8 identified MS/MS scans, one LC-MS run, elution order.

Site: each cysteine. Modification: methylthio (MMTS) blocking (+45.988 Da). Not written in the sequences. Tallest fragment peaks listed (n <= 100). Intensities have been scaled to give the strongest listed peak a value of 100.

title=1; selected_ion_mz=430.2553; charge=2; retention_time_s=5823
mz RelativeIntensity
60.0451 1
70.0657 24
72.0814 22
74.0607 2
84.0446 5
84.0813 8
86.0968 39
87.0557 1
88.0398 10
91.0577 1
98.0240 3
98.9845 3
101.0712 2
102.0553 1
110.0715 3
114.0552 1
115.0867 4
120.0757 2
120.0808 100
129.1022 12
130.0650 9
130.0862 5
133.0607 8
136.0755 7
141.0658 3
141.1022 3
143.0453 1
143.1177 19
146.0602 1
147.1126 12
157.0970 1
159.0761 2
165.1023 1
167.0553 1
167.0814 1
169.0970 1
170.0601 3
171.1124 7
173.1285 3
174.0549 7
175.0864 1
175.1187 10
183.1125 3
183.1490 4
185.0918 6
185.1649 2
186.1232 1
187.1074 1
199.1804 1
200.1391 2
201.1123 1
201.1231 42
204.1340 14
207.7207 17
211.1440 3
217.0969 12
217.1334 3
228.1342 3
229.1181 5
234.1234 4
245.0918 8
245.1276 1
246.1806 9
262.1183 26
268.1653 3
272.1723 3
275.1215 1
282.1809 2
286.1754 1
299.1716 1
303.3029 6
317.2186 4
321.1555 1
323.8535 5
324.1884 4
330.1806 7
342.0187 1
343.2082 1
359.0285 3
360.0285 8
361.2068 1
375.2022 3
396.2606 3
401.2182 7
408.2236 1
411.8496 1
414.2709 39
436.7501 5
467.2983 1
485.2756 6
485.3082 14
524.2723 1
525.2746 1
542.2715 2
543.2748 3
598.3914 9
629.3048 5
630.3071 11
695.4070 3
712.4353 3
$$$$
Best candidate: FNLAPLGK
Reliability: 0.99
Runners-up: n/a
Modified residues: none
Bond coverage: 7 of 7
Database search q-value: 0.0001
Species: Mus musculus
Observed mass: 858.496 Da
Order not fixed by the main ion series: none
Explained peaks: y1 147.1126; y2 204.1340; y3 317.2186; y4 414.2709; y5 485.3082; y6 598.3914; y7 712.4353; b2 262.1183; b3 375.2022; y1-H2O 129.1022; y1-NH3 130.0862; y2-H2O 186.1232; y2-NH3 187.1074; y4-H2O 396.2606; y7-NH3 695.4070; b2-NH3 245.0918; a2 234.1234; int AP-CO 141.1022; int LG-CO 143.1177; int AP 169.0970; int LG 171.1124; int PL-CO 183.1490; int NL-CO 200.1391; int PL 211.1440; int NL 228.1342; int PLG 268.1653; int LAP 282.1809; int NLA 299.1716; immonium P 70.0657; immonium K-NH3 84.0813; immonium L/I 86.0968; immonium N 87.0557; immonium F 120.0808

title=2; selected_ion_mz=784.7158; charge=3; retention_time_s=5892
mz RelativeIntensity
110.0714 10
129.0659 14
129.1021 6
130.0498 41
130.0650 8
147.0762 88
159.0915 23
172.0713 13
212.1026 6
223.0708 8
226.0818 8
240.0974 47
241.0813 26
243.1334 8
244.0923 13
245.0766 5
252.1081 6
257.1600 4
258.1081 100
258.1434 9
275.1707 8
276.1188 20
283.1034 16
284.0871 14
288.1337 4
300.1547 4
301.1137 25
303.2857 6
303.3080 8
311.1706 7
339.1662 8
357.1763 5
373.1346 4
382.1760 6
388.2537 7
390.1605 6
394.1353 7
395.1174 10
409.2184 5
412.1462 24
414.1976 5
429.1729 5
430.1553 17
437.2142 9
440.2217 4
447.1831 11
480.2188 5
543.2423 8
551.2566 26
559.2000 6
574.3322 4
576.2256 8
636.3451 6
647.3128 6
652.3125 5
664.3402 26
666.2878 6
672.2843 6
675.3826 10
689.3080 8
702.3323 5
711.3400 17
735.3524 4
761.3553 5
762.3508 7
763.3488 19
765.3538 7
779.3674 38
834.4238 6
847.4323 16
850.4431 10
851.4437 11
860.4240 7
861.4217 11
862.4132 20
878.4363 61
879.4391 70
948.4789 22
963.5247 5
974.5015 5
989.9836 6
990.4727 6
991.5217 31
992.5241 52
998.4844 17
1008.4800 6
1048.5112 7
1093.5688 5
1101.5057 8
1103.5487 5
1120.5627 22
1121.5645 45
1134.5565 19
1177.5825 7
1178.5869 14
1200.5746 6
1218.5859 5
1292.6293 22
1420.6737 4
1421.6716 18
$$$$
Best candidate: EQVPAGHSQGQVWTGDTWIQK
Reliability: 0.90
Runners-up: n/a
Modified residues: none
Bond coverage: 9 of 20
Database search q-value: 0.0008
Species: Mus musculus
Observed mass: 2351.126 Da
Order not fixed by the main ion series: E1-Q2, P4-V12, G15-D16, Q20-K21
Explained peaks: y2 275.1707; y3 388.2537; y4 574.3322; y5 675.3826; y7 847.4323; y8 948.4789; y9 1134.5565; y18++ 998.4844; b2 258.1081; b3 357.1763; b12 1218.5859; y1-H2O 129.1021; y2-H2O 257.1600; y2-NH3 258.1434; b2-H2O 240.0974; b2-NH3 241.0813; b3-H2O 339.1662; b11-H2O 1101.5057; b11-H2O++ 551.2566; b12-H2O 1200.5746; immonium H 110.0714; immonium W 159.0915

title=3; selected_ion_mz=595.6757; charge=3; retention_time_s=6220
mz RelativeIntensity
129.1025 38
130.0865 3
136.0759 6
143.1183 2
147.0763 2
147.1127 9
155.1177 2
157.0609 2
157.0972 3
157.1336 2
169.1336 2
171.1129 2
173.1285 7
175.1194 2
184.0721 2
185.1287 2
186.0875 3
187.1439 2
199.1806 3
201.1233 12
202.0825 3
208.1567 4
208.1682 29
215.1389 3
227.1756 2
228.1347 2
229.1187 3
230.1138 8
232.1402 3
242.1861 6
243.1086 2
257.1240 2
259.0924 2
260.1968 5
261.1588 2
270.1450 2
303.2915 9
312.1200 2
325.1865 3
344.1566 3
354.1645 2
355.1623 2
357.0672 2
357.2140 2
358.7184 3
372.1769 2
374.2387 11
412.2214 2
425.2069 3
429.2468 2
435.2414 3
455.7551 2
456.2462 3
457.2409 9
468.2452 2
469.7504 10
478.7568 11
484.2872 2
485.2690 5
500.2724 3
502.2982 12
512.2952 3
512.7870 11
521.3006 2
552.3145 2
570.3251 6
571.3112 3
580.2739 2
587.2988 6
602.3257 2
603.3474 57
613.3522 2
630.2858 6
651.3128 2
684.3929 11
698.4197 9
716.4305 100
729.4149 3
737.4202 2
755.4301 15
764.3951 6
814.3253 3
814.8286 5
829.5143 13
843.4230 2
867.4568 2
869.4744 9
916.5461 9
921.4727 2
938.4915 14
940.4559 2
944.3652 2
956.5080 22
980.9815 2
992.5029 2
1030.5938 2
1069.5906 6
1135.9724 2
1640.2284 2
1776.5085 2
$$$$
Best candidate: LKEELAANSILTQNLK
Reliability: 0.99
Runners-up: n/a
Modified residues: none
Bond coverage: 13 of 15
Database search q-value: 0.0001
Species: Mus musculus
Observed mass: 1784.005 Da
Order not fixed by the main ion series: L1-K2
Explained peaks: y1 147.1127; y2 260.1968; y3 374.2387; y4 502.2982; y5 603.3474; y6 716.4305; y6++ 358.7184; y7 829.5143; y8 916.5461; y9 1030.5938; b2 242.1861; b4 500.2724; b5 613.3522; b6 684.3929; b7 755.4301; b8 869.4744; b8++ 435.2414; b9 956.5080; b9++ 478.7568; b10 1069.5906; y1-H2O 129.1025; y1-NH3 130.0865; y3-NH3 357.2140; y4-H2O 484.2872; y4-NH3 485.2690; y6-H2O 698.4197; b7-H2O 737.4202; b9-H2O 938.4915; b9-H2O++ 469.7504; int LA-CO 157.1336; int SI-CO 173.1285; int NS-H2O 184.0721; int LA 185.1287; int AN 186.0875; int LT-CO 187.1439; int IL-CO 199.1806; int SI 201.1233; int NS 202.0825; int LT 215.1389; int IL 227.1756; int NL 228.1347; int TQ 230.1138; int QN 243.1086; int AAN 257.1240; int EE 259.0924; int TQN 344.1566; int EEL-H2O 354.1645; int EEL 372.1769; int LTQN 457.2409

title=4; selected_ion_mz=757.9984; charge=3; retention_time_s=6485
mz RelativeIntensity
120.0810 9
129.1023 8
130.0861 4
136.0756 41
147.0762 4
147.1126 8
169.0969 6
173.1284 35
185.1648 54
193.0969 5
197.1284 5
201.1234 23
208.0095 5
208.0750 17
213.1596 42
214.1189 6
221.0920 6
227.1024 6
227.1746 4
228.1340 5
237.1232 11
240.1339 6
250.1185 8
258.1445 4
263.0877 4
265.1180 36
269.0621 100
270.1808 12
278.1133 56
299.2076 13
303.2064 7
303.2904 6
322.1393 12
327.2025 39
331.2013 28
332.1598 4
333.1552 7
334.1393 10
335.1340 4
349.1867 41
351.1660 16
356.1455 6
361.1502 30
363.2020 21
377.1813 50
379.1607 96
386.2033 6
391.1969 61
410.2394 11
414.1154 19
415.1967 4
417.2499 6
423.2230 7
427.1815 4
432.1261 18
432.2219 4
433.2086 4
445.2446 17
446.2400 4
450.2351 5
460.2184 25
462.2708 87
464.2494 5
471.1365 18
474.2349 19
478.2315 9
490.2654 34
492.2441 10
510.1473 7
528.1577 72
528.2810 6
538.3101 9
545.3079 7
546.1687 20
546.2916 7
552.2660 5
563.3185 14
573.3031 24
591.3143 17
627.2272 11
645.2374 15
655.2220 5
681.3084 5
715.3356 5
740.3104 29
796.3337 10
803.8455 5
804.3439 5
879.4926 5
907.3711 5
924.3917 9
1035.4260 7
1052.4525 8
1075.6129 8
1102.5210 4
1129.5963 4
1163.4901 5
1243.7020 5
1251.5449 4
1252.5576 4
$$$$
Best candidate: SLSSGFSPEEAQQQDEEFEK
Reliability: 0.90
Runners-up: n/a
Modified residues: none
Bond coverage: 10 of 19
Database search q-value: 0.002
Species: Mus musculus
Observed mass: 2270.973 Da
Order not fixed by the main ion series: S1-L2, S3-S7, P8-E10, A11-Q12, F18-E19
Explained peaks: y1 147.1126; y3 423.2230; y4 552.2660; y5 681.3084; y6 796.3337; y7 924.3917; y8 1052.4525; y10 1251.5449; y13++ 803.8455; b2 201.1234; y1-H2O 129.1023; y1-NH3 130.0861; y2-H2O 258.1445; y7-NH3 907.3711; y8-NH3 1035.4260; y9-NH3 1163.4901; a2 173.1284; immonium F 120.0810; y13++ isotope 804.3439; y10 isotope 1252.5576

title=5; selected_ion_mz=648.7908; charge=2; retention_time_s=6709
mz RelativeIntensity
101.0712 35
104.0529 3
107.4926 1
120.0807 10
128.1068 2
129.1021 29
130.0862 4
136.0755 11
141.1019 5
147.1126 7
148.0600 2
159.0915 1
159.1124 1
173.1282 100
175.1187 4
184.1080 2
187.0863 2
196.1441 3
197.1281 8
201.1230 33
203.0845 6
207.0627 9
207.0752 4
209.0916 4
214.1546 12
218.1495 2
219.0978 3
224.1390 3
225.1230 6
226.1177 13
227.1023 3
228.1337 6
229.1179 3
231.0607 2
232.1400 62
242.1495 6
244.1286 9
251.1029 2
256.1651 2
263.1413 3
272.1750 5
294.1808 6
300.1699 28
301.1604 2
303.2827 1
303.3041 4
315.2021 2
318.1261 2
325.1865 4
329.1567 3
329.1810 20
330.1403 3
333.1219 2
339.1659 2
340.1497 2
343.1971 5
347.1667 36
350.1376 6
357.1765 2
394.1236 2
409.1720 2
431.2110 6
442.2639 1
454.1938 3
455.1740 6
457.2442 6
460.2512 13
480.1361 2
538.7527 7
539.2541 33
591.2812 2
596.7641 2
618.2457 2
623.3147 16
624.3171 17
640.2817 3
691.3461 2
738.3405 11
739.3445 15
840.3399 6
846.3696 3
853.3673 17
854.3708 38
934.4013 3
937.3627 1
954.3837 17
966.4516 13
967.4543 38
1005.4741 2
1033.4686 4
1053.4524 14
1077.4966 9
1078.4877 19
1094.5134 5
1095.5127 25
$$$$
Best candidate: DKVNCSFYFK
Reliability: 0.90
Runners-up: n/a
Modified residues: only the fixed ones
Bond coverage: 8 of 9
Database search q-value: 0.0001
Observed mass: 1295.567 Da
Order not fixed by the main ion series: S6-F7
Explained peaks: y1 147.1126; y2 294.1808; y5 691.3461; y7 954.3837; y8 1053.4524; y9++ 591.2812; b2 244.1286; b3 343.1971; b4 457.2442; b7 840.3399; y1-H2O 129.1021; y1-NH3 130.0862; y7-NH3 937.3627; b2-H2O 226.1177; b2-NH3 227.1023; b3-H2O 325.1865; a3 315.2021; precursor-NH3++ 640.2817; immonium F 120.0807; immonium Y 136.0755

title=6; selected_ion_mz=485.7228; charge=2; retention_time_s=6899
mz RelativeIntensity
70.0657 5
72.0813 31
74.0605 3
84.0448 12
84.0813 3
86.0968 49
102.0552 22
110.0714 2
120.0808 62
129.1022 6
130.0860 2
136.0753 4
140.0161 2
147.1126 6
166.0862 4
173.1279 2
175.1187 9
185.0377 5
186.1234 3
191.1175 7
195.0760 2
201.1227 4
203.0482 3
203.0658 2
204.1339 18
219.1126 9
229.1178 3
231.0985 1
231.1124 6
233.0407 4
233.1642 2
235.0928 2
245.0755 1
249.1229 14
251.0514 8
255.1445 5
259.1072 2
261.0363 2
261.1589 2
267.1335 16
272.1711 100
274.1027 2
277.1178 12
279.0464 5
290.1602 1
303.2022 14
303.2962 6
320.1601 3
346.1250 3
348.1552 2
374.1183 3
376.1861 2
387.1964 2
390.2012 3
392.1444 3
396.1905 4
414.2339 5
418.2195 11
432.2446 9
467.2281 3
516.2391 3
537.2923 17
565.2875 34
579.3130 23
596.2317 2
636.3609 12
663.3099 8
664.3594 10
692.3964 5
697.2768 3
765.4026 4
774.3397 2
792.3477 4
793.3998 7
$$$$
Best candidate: ECIFEVGK
Reliability: 0.99
Runners-up: n/a
Modified residues: only the fixed ones
Bond coverage: 6 of 7
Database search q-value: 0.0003
Species: Mus musculus
Observed mass: 969.431 Da
Order not fixed by the main ion series: E1-C2
Explained peaks: y1 147.1126; y2 204.1339; y3 303.2022; y4 432.2446; y5 579.3130; y5++ 290.1602; y6 692.3964; b2 279.0464; y1-H2O 129.1022; y1-NH3 130.0860; y2-H2O 186.1234; y4-H2O 414.2339; b2-H2O 261.0363; b3-H2O 374.1183; a1 102.0552; a2 251.0514; int FEV 376.1861; int IFE 390.2012; immonium V 72.0813; immonium E-H2O 84.0448; immonium K-NH3 84.0813; immonium L/I 86.0968; immonium F 120.0808
Probably co-isolated: RGFGFVEFEDPR, 3+, precursor 485.90. Ions: y1 175.1187; y2 272.1711; y3 387.1964; b4 418.2195; y4 516.2391; b5 565.2875; y5 663.3099; b6 664.3594; y6 792.3477; b7 793.3998

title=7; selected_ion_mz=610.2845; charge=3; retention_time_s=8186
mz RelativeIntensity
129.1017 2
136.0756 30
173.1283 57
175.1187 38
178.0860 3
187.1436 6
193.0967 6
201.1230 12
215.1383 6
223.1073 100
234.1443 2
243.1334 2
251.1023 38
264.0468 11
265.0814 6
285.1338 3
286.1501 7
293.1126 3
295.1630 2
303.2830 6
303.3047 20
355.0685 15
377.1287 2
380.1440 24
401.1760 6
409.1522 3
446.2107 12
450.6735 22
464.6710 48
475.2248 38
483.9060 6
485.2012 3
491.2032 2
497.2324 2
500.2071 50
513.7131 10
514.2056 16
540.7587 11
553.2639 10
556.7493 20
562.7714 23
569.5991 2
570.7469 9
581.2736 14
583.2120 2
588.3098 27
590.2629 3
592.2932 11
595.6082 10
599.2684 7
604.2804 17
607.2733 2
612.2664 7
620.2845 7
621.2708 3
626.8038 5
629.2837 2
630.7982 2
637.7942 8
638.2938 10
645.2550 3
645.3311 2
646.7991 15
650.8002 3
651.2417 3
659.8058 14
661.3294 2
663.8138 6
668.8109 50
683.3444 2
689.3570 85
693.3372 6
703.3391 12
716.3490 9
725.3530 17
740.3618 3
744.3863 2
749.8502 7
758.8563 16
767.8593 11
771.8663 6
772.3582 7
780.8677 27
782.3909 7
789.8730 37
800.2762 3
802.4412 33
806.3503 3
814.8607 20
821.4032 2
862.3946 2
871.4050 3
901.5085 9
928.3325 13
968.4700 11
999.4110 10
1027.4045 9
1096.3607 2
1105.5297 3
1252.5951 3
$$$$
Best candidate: SLCNIFHFQTPSSSSK
Reliability: 0.90
Runners-up: n/a
Modified residues: only the fixed ones
Bond coverage: 11 of 15
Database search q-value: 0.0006
Species: Mus musculus
Observed mass: 1827.832 Da
Order not fixed by the main ion series: P11-S14, S15-K16
Explained peaks: y2 234.1443; y6 592.2932; y7 693.3372; y8 821.4032; y9 968.4700; y10 1105.5297; y10++ 553.2639; y11 1252.5951; y11++ 626.8038; y12++ 683.3444; y13++ 740.3618; y14++ 814.8607; y15++ 871.4050; y15+++ 581.2736; b2 201.1230; y1-H2O 129.1017; y14-NH3++ 806.3503; y15-H2O++ 862.3946; a2 173.1283; precursor-H2O+++ 604.2804

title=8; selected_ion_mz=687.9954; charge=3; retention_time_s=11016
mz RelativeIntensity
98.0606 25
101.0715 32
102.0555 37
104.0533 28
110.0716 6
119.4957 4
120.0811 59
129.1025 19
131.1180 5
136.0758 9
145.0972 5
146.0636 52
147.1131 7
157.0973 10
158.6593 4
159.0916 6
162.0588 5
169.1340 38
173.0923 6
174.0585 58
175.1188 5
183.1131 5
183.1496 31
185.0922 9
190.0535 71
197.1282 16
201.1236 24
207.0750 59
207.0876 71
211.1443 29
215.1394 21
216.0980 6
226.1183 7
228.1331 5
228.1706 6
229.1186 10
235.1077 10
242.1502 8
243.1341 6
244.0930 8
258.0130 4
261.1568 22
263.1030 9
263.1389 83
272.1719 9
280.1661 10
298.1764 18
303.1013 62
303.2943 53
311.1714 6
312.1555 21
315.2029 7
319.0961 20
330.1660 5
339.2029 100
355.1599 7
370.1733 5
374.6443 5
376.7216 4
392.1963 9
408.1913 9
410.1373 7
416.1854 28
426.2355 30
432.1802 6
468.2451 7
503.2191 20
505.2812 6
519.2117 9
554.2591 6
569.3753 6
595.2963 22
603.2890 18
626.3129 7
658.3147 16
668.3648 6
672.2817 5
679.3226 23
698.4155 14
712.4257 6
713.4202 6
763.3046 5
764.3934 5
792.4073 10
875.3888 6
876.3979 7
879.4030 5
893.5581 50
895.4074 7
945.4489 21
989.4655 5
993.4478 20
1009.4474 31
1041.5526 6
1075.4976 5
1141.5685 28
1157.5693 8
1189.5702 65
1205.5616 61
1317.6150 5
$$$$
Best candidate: (+42.01)-M(+15.99)ELSPLQPVNENM(+15.99)LMNK
Reliability: 0.90
Runners-up: (+42.01)-M(+15.99)ELSPLQPVNENMLM(+15.99)NK (0.10)
Localization is not certain.
Modified residues: acetylation on the N-terminus, oxidation on M1 and oxidation on M13
Bond coverage: 11 of 16
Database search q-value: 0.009
Species: Mus musculus
Observed mass: 2060.964 Da
Order not fixed by the main ion series: P5-Q7, P8-V9, E11-M13
Explained peaks for the leading candidate: y1 147.1131; y2 261.1568; y3 392.1963; y4 505.2812; y7 895.4074; y8 1009.4474; y10 1205.5616; y10++ 603.2890; b1 190.0535; b2 319.0961; b3 432.1802; b4 519.2117; y1-H2O 129.1025; y8-CH4SO 945.4489; y10-CH4SO 1141.5685; y11-H2O++ 658.3147; a1 162.0588; immonium Q 101.0715; immonium E 102.0555; immonium M 104.0533

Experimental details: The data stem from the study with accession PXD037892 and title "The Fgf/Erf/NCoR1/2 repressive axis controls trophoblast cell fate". Source species: Mus musculus. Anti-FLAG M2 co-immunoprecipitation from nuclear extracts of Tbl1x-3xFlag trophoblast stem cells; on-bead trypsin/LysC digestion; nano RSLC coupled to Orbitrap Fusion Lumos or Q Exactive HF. Conditions of this sample: strain: TSGFP trophoblast stem cell line; material: trophoblast stem cells; genotype: Tbl1x-3xFlag overexpression; treatment: PD0325901; dose: 3 µM; extract: anti-FLAG co-immunoprecipitation of nuclear extract, on-bead digest; method: Q Exactive HF. The sample was digested using trypsin. Note that fragmentation was by HCD.